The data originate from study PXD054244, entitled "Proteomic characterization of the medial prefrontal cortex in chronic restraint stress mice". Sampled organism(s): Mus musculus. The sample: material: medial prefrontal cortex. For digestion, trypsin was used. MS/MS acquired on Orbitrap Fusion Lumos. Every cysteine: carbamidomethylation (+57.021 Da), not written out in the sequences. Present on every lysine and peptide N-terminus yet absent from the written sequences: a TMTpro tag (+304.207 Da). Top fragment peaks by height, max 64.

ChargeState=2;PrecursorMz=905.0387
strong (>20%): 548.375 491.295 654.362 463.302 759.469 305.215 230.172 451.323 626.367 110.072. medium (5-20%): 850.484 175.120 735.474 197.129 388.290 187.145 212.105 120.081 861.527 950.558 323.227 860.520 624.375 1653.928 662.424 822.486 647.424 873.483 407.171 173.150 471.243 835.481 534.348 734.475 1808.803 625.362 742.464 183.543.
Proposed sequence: WYPVVTPNPK (prob. 99%)
Modifications: only the fixed ones; Molecular formula: C75[13C]14H135N15[15N]4O20; Precursor mass error: +8.1 ppm; Intensity explained: 64%; Bonds covered: 8 of 9; Measured neutral mass: 1808.063 Da
Peak labels: y1 451.323, y2 548.375, y3 662.424, y4 759.469, y5 860.520, b1 491.295, b2 654.362, b4 850.484, a1 463.302, a2 626.367, a4 822.486, internal-PV 197.129, internal-PN 212.105, whole tag 305.215